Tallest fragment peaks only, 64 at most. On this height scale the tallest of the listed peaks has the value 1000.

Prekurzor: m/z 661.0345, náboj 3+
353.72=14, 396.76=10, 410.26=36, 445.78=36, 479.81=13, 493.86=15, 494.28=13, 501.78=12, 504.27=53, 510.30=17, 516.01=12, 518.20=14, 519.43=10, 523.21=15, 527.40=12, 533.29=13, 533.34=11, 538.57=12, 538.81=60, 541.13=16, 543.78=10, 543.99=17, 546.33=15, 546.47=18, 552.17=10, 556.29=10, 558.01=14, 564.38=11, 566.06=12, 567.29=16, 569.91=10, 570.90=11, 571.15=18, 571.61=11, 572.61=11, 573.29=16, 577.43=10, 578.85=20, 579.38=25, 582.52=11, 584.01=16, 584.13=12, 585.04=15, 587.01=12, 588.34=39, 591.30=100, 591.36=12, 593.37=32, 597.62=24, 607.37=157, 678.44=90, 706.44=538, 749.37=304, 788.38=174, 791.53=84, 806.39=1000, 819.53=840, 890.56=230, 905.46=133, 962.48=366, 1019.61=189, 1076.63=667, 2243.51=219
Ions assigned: 504.27 (y4) | 591.30 (y5) | 749.37 (y7) | 806.39 (y8) | 905.46 (y9) | 962.48 (y10) | 494.28 (b4) | 607.37 (b5) | 706.44 (b6) | 353.72 (b6²⁺) | 819.53 (b7) | 410.26 (b7²⁺) | 890.56 (b8) | 445.78 (b8²⁺) | 1019.61 (b9) | 510.30 (b9²⁺) | 1076.63 (b10) | 538.81 (b10²⁺) | 588.34 (b11²⁺) | 573.29 (y5-H2O) | 788.38 (y8-H2O) | 579.38 (a5) | 678.44 (a6) | 791.53 (a7)
Possible sequences:
- RHSIIVLAEGVGSASDLEK: 0.99
Modifications: none
Molecular formula: C85H145N25O29
Explained intensity: 87%
Backbone bonds with an ion: 11 of 18
Order taken from the database: R1-I4, S13-A14, D16-K19

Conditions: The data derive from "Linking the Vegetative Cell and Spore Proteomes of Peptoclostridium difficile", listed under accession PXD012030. The specimen is from Clostridioides difficile 630. Sample conditions: strain: 630; method: 15N metabolic labelling; ZIC-HILIC fractionation; nanoLC FT-ICR MS/MS. Digested with trypsin.